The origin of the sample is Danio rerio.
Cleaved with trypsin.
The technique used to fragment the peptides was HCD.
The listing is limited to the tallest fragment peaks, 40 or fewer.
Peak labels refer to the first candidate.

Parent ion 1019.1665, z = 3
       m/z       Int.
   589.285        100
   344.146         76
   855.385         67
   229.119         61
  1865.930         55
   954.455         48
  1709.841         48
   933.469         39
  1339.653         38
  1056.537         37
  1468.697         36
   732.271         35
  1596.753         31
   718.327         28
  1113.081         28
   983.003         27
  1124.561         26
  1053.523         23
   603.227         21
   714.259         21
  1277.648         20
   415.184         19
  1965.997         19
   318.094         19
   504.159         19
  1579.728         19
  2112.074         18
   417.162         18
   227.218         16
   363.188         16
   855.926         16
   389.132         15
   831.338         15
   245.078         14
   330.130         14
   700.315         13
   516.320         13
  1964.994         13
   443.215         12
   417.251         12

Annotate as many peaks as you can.
363.188: y3, 589.285: y5, 718.327: y6, 855.385: y7, 954.455: y8, 1053.523: y9, 1124.561: y10, 1339.653: y12, 1468.697: y13, 1596.753: y14, 1709.841: y15, 1865.930: y17, 933.469: y17²⁺, 1964.994: y18, 983.003: y18²⁺, 2112.074: y19, 1056.537: y19²⁺, 1113.081: y20²⁺, 1277.648: y23²⁺, 229.119: b2, 344.146: b3, 415.184: b4, 732.271: b7, 831.338: b8, 700.315: y6-H2O, 1579.728: y14-NH3, 714.259: b7-H2O, 245.078: int ED, 318.094: int SDD, 330.130: int DDV, 389.132: int DASD, 417.162: int SDDV, 417.251: int IFVG, 443.215: int DDVI, 1965.997: y18 iso1

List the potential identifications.
VEDASDDVIFVGVLQESQAVVHEPESEK
Probability: 99%

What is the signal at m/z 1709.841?
Peak m/z 1709.841 -> y15: the last 15 residues (LQESQAVVHEPESEK), charge 1+.

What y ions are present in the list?
y3, y5, y6, y7, y8, y9, y10, y12, y13, y14, y15, y17, y18, y19, y20 and y23.

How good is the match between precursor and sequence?
m/z calculated: 1019.1629. Resulting error: +3.5 ppm.

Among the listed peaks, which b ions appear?
b2, b3, b4, b7 and b8.